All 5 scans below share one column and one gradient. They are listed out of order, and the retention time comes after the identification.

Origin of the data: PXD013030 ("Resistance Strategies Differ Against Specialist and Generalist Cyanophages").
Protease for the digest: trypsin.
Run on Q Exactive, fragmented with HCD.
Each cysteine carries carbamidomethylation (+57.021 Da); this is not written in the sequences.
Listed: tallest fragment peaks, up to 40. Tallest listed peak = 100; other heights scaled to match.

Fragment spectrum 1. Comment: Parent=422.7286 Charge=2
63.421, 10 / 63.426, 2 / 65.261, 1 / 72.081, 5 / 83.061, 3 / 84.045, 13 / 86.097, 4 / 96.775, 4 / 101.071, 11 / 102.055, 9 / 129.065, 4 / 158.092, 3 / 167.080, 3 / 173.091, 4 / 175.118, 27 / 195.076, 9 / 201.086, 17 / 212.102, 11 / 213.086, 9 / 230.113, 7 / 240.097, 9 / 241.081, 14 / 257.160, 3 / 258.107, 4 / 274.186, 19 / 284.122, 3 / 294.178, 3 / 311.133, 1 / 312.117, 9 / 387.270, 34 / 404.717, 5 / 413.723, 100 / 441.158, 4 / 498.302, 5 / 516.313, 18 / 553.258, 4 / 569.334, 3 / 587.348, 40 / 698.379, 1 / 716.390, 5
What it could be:
#1 QEAELVR: 0.99
Peak annotations: parent-H2O 2+ = 413.72, y(5) = 587.35, y(3) = 387.27, y(1) = 175.12, y(2) = 274.19, y(4) = 516.31, int. EA = 201.09, b(2)-NH3 = 241.08, Imm-E-H2O = 84.05, a(1) = 101.07, Imm-E = 102.06, b(2)-H2O = 240.10, b(3)-NH3 = 312.12, a(2) = 230.11, Imm-V = 72.08, y(4)-H2O = 498.30, y(6) = 716.39, b(2) = 258.11, b(5)-H2O = 553.26, b(4)-NH3 = 441.16, Imm-L/I = 86.10, int. EA-CO = 173.09, y(5)-H2O = 569.33, y(5) 2+ = 294.18, y(2)-NH3 = 257.16, y(1)-NH3 = 158.09, y(6)-H2O = 698.38, b(3)-H2O = 311.13
Retention time: 68.7 min

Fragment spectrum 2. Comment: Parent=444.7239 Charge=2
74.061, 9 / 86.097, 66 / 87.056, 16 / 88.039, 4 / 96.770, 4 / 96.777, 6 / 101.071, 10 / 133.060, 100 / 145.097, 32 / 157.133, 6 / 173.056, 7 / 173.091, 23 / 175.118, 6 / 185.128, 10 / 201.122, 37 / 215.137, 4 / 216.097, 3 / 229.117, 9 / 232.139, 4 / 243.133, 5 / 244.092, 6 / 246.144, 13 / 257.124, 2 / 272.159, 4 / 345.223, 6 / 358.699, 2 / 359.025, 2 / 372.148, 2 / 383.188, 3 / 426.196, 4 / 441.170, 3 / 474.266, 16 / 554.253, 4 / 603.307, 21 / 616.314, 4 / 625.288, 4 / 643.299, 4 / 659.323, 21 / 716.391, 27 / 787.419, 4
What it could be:
#1 DGAQSIALN: 0.99
Peak annotations: y(1) = 133.06, Imm-L/I = 86.10, int. SI = 201.12, y(7) = 716.39, Imm-N = 87.06, y(2) = 246.14, Imm-Q = 101.07, int. IA = 185.13, y(2)-NH3 = 229.12, b(2) = 173.06, b(3) = 244.09, int. IA-CO = 157.13, int. SIA = 272.16, b(6)-H2O = 554.25, a(1) = 88.04, b(7)-H2O = 625.29, b(7) = 643.30, a(3) = 216.10, b(5)-H2O = 441.17, int. GAQ = 257.12, b(4) = 372.15
Retention time: 108.1 min

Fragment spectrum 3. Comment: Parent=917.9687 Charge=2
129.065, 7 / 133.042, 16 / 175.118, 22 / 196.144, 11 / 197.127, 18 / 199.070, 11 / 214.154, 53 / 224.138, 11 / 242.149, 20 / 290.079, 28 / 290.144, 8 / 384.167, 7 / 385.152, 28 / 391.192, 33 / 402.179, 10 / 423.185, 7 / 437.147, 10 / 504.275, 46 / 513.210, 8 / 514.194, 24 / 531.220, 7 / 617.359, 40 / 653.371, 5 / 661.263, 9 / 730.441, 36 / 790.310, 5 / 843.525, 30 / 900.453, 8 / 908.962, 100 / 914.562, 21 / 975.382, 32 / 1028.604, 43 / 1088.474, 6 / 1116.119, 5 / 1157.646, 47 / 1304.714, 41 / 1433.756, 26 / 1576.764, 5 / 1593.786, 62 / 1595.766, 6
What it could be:
#1 QICEFENALLLLTDR: 0.99
Peak annotations: parent-H2O 2+ = 908.96, y(13) = 1593.79, a(2) = 214.15, y(10) = 1157.65, y(4) = 504.28, y(9) = 1028.60, y(11) = 1304.71, y(5) = 617.36, y(6) = 730.44, y(3) = 391.19, b(8)-NH3 = 975.38, y(7) = 843.53, b(3)-NH3 = 385.15, int. CE = 290.08, y(12) = 1433.76, b(4)-NH3 = 514.19, y(1) = 175.12, y(8) = 914.56, b(2) = 242.15, Imm-C(cam) = 133.04, b(2)-H2O = 224.14, b(3) = 402.18, int. CEF = 437.15, b(5)-NH3 = 661.26, y(2) = 290.14, b(4)-H2O = 513.21, b(3)-H2O = 384.17, b(4) = 531.22, b(9)-NH3 = 1088.47, y(13)-NH3 = 1576.76, b(6)-NH3 = 790.31
Retention time: 229.7 min

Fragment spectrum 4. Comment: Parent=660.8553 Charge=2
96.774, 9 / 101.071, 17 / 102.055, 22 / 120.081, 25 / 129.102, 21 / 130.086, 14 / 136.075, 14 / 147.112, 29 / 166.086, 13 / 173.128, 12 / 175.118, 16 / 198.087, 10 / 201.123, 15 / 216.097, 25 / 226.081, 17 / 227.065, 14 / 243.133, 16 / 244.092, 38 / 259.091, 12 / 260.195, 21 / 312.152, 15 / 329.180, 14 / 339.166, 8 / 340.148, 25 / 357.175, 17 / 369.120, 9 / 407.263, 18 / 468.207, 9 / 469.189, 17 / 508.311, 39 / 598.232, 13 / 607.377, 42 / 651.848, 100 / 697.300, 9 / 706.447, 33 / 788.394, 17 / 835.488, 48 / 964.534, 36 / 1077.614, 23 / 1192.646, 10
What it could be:
#1 QDLEEVVTFLK: 0.99
Peak annotations: parent-H2O 2+ = 651.85, y(7) = 835.49, y(5) = 607.38, y(4) = 508.31, b(2) = 244.09, y(8) = 964.53, y(6) = 706.45, y(1) = 147.11, b(3)-NH3 = 340.15, Imm-F = 120.08, a(2) = 216.10, y(9) = 1077.61, Imm-E = 102.06, y(1)-H2O = 129.10, y(2) = 260.20, y(3) = 407.26, b(2)-H2O = 226.08, b(4)-NH3 = 469.19, a(1) = 101.07, b(3) = 357.18, int. LE = 243.13, int. VT = 201.12, y(1)-NH3 = 130.09, a(3) = 329.18, b(2)-NH3 = 227.07, b(5)-NH3 = 598.23, int. EE = 259.09, int. VT-CO = 173.13, y(10) = 1192.65, b(6)-NH3 = 697.30, b(4)-H2O = 468.21, b(3)-H2O = 339.17
Retention time: 208.0 min

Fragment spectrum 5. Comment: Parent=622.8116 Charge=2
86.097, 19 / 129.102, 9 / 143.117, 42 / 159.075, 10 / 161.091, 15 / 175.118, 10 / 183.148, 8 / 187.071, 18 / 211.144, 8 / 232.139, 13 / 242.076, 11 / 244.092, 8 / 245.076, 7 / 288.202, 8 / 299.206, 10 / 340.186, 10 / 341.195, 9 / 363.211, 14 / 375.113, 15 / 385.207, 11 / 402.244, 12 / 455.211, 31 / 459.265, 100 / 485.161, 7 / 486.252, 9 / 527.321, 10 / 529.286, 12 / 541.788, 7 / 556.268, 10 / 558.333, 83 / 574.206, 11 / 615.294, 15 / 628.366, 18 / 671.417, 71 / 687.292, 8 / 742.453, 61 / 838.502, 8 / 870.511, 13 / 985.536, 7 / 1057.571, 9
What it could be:
#1 GSDDQALVGGLGR: 0.99
Peak annotations: y(5) = 459.27, y(6) = 558.33, y(7) = 671.42, y(8) = 742.45, Imm-L/I = 86.10, b(4) = 375.11, y(9) = 870.51, y(2) = 232.14, y(4) = 402.24, b(6) = 574.21, b(3)-H2O = 242.08, y(1) = 175.12, int. DQ = 244.09, b(7) = 687.29, b(5)-H2O = 485.16, y(10) = 985.54
Retention time: 124.0 min